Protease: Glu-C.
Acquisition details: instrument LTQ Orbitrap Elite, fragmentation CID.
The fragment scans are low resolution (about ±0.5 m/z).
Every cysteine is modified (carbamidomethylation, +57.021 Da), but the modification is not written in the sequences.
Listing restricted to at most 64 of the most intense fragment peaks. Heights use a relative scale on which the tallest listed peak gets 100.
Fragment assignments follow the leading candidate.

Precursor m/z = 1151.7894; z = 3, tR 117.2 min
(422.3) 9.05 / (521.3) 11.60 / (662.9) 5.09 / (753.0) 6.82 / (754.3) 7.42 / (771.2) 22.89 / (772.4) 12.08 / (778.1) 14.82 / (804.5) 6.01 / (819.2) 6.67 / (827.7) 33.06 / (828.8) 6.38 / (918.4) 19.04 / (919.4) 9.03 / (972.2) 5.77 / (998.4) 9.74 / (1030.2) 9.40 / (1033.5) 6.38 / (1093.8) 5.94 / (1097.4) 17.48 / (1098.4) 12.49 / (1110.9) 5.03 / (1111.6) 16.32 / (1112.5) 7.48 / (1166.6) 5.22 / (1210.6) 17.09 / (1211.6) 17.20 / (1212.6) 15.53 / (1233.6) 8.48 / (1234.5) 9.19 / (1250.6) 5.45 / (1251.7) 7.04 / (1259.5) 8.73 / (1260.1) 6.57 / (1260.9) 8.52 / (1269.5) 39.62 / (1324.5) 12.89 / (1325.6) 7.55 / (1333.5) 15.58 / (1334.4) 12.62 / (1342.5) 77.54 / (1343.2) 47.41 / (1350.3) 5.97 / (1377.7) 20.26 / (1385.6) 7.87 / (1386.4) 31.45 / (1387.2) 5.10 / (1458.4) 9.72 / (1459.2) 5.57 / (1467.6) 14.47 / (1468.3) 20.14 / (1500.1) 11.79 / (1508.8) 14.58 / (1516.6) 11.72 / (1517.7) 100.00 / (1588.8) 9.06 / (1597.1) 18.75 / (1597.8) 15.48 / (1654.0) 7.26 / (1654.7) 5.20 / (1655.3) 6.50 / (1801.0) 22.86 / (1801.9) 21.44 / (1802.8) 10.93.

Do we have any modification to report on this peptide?
No, none.

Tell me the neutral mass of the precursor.
Taking the proton mass 1.00728 off the m/z and then multiplying by 3 gives 3452.346 Da.

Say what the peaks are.
y3 +CNE 422.3
y4 +V 521.3
y6 +SY 771.2
y7 +F 918.4
y10 +SDL 1233.6
b8 998.4
b9 +V 1097.4
b10 +I 1210.6
b11 +N 1324.5
b11++ 662.9
b13++ +DD 778.1
b14++ +V 827.7
b17++ +SSD 972.2
b19++ +DY 1110.9
b23++ 1342.5
b24++ +S 1385.6
b25++ +Y 1467.6
b26++ +V 1516.6
b27++ +C 1597.1
b28++ +N 1654.0
y6-NH3 754.3
y23-H2O++ 1343.2
b22-H2O++ 1259.5
b23-NH3++ or b23-H2O++ 1333.5
y6 isotope 772.4
y7 isotope 919.4
b9 isotope 1098.4
b11 isotope 1325.6

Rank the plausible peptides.
CMDSTRSCVINDDVSSDDYSDLFSYVCNE - 99%

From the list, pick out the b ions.
b8, b9, b10, b11, b13, b14, b17, b19, b23, b24, b25, b26, b27 and b28.

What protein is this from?
1,3-beta-glucanosyltransferase gas1 (gas1, Q9P378), residues 369 to 397.